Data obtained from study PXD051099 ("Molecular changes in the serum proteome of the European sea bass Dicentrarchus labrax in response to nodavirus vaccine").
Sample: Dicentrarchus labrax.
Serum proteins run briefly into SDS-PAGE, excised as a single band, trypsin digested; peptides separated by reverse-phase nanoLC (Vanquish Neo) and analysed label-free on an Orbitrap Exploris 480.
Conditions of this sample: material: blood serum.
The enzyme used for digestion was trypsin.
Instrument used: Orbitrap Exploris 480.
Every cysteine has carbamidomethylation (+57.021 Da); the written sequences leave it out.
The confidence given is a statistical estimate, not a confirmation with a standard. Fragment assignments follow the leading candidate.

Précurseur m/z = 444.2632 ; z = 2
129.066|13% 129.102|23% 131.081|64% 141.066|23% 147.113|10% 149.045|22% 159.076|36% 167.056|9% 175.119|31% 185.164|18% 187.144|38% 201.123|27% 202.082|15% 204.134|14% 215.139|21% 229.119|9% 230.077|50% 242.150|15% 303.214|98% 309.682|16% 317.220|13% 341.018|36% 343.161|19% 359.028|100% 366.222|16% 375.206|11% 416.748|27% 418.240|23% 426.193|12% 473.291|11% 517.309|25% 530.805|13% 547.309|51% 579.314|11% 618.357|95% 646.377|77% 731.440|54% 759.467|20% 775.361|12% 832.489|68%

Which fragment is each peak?
y_6 (646.377), y_5 (547.309), y_1-H2O (129.102), y_7 (759.467), b_3 (242.150), y_3 (317.220), b_2 (129.066), y_1 (147.113)

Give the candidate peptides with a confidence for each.
1) GAIVTQ[Deamidated]GLK, very high, 98%

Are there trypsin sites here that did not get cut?
No, none.

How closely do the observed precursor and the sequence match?
Computed m/z 444.2635, giving -0.6 ppm error.